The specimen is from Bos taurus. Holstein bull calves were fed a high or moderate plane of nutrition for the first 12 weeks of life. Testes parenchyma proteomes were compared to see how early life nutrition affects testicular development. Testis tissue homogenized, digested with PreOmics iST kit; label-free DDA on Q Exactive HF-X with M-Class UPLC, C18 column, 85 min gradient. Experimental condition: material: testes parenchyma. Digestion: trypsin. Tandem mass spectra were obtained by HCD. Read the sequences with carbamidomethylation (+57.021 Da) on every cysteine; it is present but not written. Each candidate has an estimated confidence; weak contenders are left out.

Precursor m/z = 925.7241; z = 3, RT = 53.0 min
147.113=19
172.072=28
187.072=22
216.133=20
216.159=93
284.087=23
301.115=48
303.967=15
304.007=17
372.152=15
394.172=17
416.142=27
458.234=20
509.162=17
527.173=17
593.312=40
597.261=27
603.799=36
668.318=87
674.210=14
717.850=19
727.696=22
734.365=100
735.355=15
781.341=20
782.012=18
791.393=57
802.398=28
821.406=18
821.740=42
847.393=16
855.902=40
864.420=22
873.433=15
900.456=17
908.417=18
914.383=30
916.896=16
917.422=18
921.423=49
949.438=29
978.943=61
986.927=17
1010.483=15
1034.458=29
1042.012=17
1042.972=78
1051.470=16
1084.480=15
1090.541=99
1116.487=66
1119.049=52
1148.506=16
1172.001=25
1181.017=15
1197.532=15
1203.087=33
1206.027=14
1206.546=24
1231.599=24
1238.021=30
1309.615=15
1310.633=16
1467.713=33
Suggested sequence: NGEDQM[Oxidation]QDMEFVETRPSGDGNFQK (0.99)
Molecular formula: C113H171N33O45S2
Calculated monoisotopic mass: 2774.1548 Da
Error: -1.6 ppm
Intensity explained: 45%
Cleavages seen: 15 of 23
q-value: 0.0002
Protein match: MHC class I antigen (A0A7S6NJ37)
Taxon: Bos taurus
Fragment ions: 668.318 y12++, 1042.972 y18++, 1116.487 y19++, 978.943 y17++, 791.393 y14++, 921.423 y16++, 301.115 b3, 855.902 y15++, 593.312 y5, 603.799 y11++, 1238.021 y21++, 1034.458 y18-NH3++, 949.438 y9, 172.072 b2, 416.142 b4, 1172.001 y20-NH3++, 284.087 b3-NH3, 187.072 int(GE), 147.113 y1, 717.850 y13++, 527.173 b5-NH3, 847.393 y15-NH3++, 1206.027 y21-CH4SO++, 674.210 b6-NH3